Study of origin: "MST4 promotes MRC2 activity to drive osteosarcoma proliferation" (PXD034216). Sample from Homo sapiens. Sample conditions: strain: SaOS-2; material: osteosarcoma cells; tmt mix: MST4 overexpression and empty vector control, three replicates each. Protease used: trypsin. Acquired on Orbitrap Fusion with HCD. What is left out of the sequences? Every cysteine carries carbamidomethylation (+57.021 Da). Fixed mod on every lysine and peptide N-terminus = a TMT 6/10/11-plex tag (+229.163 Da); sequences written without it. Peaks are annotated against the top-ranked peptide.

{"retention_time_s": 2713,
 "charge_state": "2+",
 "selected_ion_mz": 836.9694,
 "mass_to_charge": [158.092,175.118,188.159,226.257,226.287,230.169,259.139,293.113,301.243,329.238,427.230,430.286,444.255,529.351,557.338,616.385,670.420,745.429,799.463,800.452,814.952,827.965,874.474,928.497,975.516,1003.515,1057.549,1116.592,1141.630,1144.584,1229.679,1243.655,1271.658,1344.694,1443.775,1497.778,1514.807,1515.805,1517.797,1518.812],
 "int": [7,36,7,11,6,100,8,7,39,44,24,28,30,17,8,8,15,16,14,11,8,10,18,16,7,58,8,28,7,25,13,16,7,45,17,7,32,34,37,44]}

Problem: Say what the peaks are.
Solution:
mz,ion
230.17,tag ion
1003.52,b7
1344.69,y12
329.24,b1
301.24,a1
175.12,y1
444.26,y4
430.29,b2
1116.59,b8
1144.58,y10
427.23,y4-NH3
874.47,b6
529.35,b3
1243.66,y11
745.43,b5
928.50,y8
670.42,y6
799.46,y7
1229.68,b9
827.97,precursor-H2O^2
616.39,b4
259.14,y2-NH3
1057.55,y9
557.34,y5
158.09,y1-NH3
975.52,a7

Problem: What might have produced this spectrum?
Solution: VTVSEEEILPATR [confident, 99%]